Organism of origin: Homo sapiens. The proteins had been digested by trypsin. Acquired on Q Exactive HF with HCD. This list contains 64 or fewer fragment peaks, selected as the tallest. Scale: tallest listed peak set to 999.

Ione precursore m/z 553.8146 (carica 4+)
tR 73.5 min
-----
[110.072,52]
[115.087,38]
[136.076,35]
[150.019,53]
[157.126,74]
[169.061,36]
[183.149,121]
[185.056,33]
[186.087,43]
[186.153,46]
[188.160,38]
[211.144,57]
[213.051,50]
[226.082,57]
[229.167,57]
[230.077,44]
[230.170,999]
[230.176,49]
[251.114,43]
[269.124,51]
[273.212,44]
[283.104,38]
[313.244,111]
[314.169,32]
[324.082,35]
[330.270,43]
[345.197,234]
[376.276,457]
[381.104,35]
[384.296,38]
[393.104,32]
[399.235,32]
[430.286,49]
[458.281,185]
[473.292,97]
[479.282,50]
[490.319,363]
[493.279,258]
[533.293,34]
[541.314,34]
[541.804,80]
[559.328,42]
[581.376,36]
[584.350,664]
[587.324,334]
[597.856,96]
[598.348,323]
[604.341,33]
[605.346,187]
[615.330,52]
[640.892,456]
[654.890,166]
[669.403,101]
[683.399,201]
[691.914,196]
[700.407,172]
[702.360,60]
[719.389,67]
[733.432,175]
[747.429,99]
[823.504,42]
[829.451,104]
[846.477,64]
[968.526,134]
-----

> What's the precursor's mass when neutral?
The neutral mass is 2211.229 Da, from (m/z − 1.00728) × 4.

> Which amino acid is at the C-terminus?
K (lysine).

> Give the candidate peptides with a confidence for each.
[+229.1629]-DLEIERPILGQNDNK[+229.1629] (confidence 0.99)

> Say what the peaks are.
y1 376.28 | y2 490.32 | y3 605.35 | y4 719.39 | b1 345.20 | b2 458.28 | b3 587.32 | b4 700.41 | b5 829.45 | b6(2+) 493.28 | b7(2+) 541.80 | b8(2+) 598.35 | b9(2+) 654.89 | b10(2+) 683.40 | b11(2+) 747.43 | y2-NH3 473.29 | y4-NH3 702.36 | b6-NH3 968.53 | b7-NH3(2+) 533.29 | a2 430.29 | a3 559.33 | int PI-CO 183.15 | int GQ 186.09 | int PI 211.14 | int ND 230.08 | int IER 399.24 | tag ion 230.17